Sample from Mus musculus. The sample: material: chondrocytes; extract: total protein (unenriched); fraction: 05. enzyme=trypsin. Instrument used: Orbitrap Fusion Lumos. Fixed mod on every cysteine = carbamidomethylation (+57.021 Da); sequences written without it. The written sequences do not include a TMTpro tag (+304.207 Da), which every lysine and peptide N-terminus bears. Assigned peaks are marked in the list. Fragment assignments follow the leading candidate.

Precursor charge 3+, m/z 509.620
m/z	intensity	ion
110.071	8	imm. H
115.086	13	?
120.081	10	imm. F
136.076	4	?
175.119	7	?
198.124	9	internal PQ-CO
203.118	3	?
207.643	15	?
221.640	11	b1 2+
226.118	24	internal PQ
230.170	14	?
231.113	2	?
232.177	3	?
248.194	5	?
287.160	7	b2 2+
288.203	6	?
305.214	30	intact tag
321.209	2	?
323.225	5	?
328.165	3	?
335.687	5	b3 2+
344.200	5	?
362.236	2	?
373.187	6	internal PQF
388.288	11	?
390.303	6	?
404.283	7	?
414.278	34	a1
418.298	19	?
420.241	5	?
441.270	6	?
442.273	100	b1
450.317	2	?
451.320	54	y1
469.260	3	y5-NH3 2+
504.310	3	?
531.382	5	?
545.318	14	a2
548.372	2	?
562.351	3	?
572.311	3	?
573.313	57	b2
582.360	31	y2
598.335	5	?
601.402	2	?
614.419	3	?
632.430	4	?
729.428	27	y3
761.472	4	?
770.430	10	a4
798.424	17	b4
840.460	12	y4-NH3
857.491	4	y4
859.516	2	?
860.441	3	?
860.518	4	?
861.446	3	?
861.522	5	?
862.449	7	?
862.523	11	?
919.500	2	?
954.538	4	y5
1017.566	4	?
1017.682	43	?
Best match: HMPQFMK, almost certain, 99%
Elemental formula: C57[13C]14H113N13[15N]4O15S2; Calculated mass: 1525.8395 Da; Protein match: Oligoribonuclease, mitochondrial (Rexo2, Q9D8S4); Species: Mus musculus; Order not fixed by the main ion series: none